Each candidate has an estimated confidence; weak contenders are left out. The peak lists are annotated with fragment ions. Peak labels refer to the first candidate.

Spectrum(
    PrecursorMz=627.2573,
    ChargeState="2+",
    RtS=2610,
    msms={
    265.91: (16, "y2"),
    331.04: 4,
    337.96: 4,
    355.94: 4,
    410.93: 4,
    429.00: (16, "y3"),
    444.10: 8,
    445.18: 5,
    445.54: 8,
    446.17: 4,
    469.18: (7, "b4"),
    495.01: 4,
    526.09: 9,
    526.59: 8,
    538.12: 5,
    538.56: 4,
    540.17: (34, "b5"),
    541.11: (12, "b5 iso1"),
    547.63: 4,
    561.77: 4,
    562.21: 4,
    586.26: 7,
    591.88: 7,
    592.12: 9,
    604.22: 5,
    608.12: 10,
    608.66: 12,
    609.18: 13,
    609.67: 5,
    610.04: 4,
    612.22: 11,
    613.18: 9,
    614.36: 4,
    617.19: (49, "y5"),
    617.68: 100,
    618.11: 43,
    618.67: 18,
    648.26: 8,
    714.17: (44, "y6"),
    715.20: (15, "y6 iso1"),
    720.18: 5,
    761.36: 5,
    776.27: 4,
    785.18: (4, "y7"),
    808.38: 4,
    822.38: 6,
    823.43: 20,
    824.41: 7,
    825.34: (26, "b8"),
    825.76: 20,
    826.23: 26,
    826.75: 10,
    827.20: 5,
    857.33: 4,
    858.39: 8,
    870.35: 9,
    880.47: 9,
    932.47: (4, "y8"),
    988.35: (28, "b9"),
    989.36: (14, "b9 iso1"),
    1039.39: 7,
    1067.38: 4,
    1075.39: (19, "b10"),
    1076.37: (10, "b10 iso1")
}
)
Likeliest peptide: SPHFAPGMYSC[Carbamidomethyl] - near certain
Elemental formula: C55H76N14O16S2
Matched intensity: 37%
Bonds covered: 7 of 10
Observed mass: 1252.500 Da
Residues the ladder does not order: S1-H3, G7-M8

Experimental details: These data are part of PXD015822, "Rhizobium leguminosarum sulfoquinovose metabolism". The sample was sourced from Rhizobium cf. leguminosarum. The sample: material: whole cell lysate; treatment: sulfoquinovose. Digestion enzyme: trypsin. Fragmentation by CID; spectra measured on LTQ Orbitrap Elite. Low-resolution MS/MS; allow 0.5 m/z on fragment masses.